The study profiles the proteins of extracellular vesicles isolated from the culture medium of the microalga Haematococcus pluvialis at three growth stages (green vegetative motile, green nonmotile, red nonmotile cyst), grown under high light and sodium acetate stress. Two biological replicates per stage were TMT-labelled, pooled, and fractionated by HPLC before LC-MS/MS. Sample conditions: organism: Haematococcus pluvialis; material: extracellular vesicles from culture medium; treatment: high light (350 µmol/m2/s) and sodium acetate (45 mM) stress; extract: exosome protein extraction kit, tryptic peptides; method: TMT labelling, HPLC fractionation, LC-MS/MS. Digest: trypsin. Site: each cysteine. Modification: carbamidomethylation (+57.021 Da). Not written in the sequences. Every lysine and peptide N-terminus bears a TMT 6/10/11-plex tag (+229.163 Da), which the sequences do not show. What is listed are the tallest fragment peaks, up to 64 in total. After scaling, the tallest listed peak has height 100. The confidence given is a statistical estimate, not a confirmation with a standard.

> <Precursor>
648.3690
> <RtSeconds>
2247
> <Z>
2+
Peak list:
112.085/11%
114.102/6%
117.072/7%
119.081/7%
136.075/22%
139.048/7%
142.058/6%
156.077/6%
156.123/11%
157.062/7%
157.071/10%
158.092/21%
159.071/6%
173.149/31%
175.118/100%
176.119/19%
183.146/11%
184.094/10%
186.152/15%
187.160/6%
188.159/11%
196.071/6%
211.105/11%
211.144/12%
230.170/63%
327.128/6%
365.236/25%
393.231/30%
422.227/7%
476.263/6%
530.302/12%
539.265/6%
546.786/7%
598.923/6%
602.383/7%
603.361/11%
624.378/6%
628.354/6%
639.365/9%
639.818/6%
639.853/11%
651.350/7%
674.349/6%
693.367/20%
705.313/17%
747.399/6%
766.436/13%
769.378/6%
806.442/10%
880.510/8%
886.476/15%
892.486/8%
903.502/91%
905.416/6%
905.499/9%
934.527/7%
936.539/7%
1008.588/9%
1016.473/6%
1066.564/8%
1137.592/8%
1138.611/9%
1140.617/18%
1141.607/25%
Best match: YPIYLGANR (0.99)
Mods: only the fixed ones
Theoretical neutral mass: 1294.7237 Da
Error: -0.2 ppm
Bond coverage: 6 of 8
Protein match: Cytochrome f (petA, A0A0S2IDG2)
Residues: 173-181
Precursor neutral mass: 1294.723 Da
Order not shown by the fragments: L5-G6, A7-N8
Ions assigned: y1 +R at 175.118 | y5 at 530.302 | y6 +Y at 693.367 | y7 +I at 806.442 | y8 +P at 903.502 | b1 +Y at 393.231 | b3 +PI at 603.361 | b4 +Y at 766.436 | b6 +LG at 936.539 | y1-NH3 at 158.092 | y8-NH3 at 886.476 | a1 at 365.236 | precursor-H2O^2 at 639.365 | precursor-NH3^2 at 639.853 | int PI at 211.144 | imm Y at 136.075 | intact tag at 230.170